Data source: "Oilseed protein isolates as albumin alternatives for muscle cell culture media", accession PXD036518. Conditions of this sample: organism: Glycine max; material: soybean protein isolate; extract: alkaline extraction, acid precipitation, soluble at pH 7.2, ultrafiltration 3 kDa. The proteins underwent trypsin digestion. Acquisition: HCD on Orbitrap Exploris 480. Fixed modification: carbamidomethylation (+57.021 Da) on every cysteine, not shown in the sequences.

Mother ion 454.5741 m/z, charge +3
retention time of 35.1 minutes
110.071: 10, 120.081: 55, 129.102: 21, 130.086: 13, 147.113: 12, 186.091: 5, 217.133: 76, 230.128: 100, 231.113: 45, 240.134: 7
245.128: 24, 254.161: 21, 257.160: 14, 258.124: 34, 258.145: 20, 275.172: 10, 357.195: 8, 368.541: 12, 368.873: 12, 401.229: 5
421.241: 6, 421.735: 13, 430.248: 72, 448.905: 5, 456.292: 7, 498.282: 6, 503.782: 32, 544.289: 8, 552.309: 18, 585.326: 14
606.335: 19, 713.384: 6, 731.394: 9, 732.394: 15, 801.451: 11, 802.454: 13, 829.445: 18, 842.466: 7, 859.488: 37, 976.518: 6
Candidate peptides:
* (pyro)-QFPFPRPPHQK (prob. 0.99)
Molecular formula: C66H92N18O14
Precursor mass error: -2.6 ppm
Observed mass: 1360.700 Da
Residues whose order the peaks leave open: Q1-F2, P5-R6, P7-H9
Assigned peaks:
110.071: 10 (H immonium), 120.081: 55 (F immonium), 129.102: 21 (y1-H2O), 130.086: 13 (y1-NH3), 147.113: 12 (y1), 186.091: 5 (unassigned), 217.133: 76 (int(FP-CO)), 230.128: 100 (unassigned), 231.113: 45 (a2), 240.134: 7 (unassigned)
245.128: 24 (int(FP)), 254.161: 21 (int(PR)), 257.160: 14 (y2-H2O), 258.124: 34 (unassigned), 258.145: 20 (y2-NH3), 275.172: 10 (y2), 357.195: 8 (unassigned), 368.541: 12 (y9+++), 368.873: 12 (y9+++ iso1), 401.229: 5 (int(FPR))
421.241: 6 (unassigned), 421.735: 13 (y7-NH3++), 430.248: 72 (y7++), 448.905: 5 (unassigned), 456.292: 7 (unassigned), 498.282: 6 (int(PFPR)), 503.782: 32 (y8++), 544.289: 8 (unassigned), 552.309: 18 (y9++), 585.326: 14 (int(PRPPH))
606.335: 19 (y5), 713.384: 6 (int(PRPPHQ)), 731.394: 9 (unassigned), 732.394: 15 (unassigned), 801.451: 11 (unassigned), 802.454: 13 (unassigned), 829.445: 18 (unassigned), 842.466: 7 (y7-NH3), 859.488: 37 (y7), 976.518: 6 (unassigned)